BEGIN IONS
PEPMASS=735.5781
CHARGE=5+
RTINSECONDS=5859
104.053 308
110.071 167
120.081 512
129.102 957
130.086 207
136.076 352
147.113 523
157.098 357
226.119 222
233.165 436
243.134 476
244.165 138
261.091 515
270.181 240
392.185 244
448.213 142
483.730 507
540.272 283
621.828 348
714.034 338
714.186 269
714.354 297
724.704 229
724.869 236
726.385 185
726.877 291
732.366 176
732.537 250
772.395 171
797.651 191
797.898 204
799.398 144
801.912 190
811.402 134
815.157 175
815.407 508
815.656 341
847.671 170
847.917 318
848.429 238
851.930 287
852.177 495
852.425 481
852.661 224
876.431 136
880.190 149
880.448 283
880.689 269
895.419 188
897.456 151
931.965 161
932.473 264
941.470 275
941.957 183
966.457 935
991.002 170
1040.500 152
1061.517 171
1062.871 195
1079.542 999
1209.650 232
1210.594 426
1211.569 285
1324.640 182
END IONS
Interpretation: GVLFASGQNLARHLMESPANEM[Oxidation]TPTRFAEIIEK
Confidence in the match: possible, 60%
Runners-up: n/a
Measured neutral mass: 3672.854 Da
Fragment assignments:
M immonium 104.053
H immonium 110.071
F immonium 120.081
a2 129.102
y1-NH3 130.086
y1 147.113
b2 157.098
b3 270.181
y12²⁺ 726.385
y14²⁺ 847.917
b17-H2O²⁺ 897.456
y16²⁺ 931.965
y16²⁺ M+1 932.473
y28³⁺ 1062.871

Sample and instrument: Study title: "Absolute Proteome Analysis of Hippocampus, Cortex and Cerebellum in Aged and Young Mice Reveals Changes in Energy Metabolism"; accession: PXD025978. The sample comes from Mus musculus. Sample conditions: strain: C57BL/10J; extract: SDS lysate, MED FASP LysC and trypsin digest. Digest: trypsin. Fragmentation: HCD; instrument: Q Exactive HF.